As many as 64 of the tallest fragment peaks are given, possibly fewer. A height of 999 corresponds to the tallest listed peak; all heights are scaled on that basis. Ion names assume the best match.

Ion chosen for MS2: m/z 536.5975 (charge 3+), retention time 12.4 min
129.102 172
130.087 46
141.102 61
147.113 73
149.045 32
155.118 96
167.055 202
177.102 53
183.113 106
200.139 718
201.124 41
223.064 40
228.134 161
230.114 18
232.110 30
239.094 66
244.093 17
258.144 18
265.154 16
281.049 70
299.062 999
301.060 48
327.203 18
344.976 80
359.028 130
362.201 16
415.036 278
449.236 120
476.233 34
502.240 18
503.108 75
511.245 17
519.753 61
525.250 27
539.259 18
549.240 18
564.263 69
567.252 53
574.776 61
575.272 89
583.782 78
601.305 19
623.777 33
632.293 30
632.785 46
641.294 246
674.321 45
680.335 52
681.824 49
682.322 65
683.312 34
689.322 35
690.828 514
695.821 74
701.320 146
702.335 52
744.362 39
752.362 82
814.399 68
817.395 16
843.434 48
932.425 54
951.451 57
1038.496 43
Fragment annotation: 147.113 = y1 +K, 362.201 = y3 +SQ, 449.236 = y4 +S, 564.263 = y5 +D, 701.320 = y6 +H, 814.399 = y7 +L, 476.233 = y8²⁺ +H, 1038.496 = y9 +S, 519.753 = y9²⁺, 583.782 = y10²⁺ +Q, 641.294 = y11²⁺ +D, 690.828 = y12²⁺ +V, 228.134 = b2 +NI, 327.203 = b3 +V, 129.102 = y1-H2O, 130.087 = y1-NH3, 258.144 = y2-NH3, 683.312 = y6-H2O, 574.776 = y10-H2O²⁺, 575.272 = y10-NH3²⁺, 632.293 = y11-H2O²⁺, 632.785 = y11-NH3²⁺, 681.824 = y12-H2O²⁺, 682.322 = y12-NH3²⁺, 200.139 = a2, 244.093 = internal DQ
Best match: NIVDQSHLHDSSQK (prob. 99%)
Modified residues: none
Molecular formula: C66H106N22O25
Intensity explained: 48%
Backbone bonds with an ion: 11 of 13
From protein: Phosphoinositide 3-kinase regulatory subunit 4 (PIK3R4, Q99570)
Position in protein: 803-816
Protein's organism: Homo sapiens
Residues whose order the peaks leave open: N1-I2, S12-Q13

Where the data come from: The sample was sourced from Homo sapiens. Precursor fragmentation: HCD.